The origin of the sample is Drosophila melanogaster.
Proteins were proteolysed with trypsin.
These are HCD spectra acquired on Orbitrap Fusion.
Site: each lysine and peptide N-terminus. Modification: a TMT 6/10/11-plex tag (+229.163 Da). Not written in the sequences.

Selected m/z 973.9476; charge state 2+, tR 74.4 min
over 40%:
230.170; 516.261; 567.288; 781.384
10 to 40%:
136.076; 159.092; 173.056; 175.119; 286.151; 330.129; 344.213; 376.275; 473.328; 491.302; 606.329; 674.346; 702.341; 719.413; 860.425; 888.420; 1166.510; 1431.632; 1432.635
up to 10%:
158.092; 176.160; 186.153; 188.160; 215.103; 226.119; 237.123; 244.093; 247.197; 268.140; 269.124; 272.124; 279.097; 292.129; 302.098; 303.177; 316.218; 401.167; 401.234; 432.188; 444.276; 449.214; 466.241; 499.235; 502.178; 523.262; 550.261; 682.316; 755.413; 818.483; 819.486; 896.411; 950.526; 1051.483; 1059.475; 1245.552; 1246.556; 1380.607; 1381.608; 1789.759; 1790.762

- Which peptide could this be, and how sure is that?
  1. NGDWWYDVDTYQR: 99%

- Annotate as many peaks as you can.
  Y immonium at 136.076; y1-NH3 at 158.092; W immonium at 159.092; internal-GD at 173.056; y1 at 175.119; internal-DV at 215.103; cleaved tag at 230.170; internal-YD at 279.097; y2-NH3 at 286.151; internal-YQ at 292.129; y2 at 303.177; a1 at 316.218; internal-DVD at 330.129; b1 at 344.213; b2 at 401.234; y3-NH3 at 449.214; y3 at 466.241; b3-NH3 at 499.235; b3 at 516.261; y4-NH3 at 550.261; y4 at 567.288; a4 at 674.346; y5 at 682.316; b4 at 702.341; y6 at 781.384; a5 at 860.425; b5 at 888.420; y7 at 896.411; b6 at 1051.483; y8 at 1059.475; b7 at 1166.510; y9 at 1245.552; y9+i at 1246.556; b9 at 1380.607; b9+i at 1381.608; y10 at 1431.632; y10+i at 1432.635

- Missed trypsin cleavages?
  Missed cleavages: none.

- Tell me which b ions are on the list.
  b1, b2, b3, b4, b5, b6, b7 and b9.